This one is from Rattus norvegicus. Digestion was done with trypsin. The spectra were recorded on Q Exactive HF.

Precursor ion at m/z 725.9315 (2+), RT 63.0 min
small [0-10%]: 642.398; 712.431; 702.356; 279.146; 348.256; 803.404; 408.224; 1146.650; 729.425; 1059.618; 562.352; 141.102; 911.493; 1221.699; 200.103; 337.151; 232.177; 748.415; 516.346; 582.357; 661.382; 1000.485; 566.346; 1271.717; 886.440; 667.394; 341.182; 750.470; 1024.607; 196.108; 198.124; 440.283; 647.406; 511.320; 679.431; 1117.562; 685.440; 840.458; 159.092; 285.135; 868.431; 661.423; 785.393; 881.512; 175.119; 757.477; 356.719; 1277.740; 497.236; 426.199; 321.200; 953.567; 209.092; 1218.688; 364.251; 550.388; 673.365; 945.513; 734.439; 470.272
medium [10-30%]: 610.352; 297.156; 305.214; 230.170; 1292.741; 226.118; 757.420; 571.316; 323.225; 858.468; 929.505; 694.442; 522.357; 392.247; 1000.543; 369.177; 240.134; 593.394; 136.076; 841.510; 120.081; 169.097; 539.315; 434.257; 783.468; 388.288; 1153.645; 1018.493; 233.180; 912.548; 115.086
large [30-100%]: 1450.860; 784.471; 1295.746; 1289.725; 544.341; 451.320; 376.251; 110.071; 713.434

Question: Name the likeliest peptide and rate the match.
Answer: (tmtpro)-SFAFTAAK(tmtpro)
How sure: secure
Lower-ranked matches: none close

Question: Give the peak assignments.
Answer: 120.081 = F immonium, 305.214 = intact tag, 364.251 = a1, 392.247 = b1, 451.320 = y1, 511.320 = a2, 522.357 = y2, 539.315 = b2, 582.357 = a3, 593.394 = y3, 610.352 = b3, 694.442 = y4, 729.425 = a4, 757.420 = b4, 840.458 = b5-H2O, 841.510 = y5, 858.468 = b5, 911.493 = b6-H2O, 912.548 = y6, 929.505 = b6, 1000.543 = b7, 1059.618 = y7, 1450.860 = precursor

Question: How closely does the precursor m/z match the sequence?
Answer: Since the calculated m/z is 725.9311, the error works out to +0.5 ppm.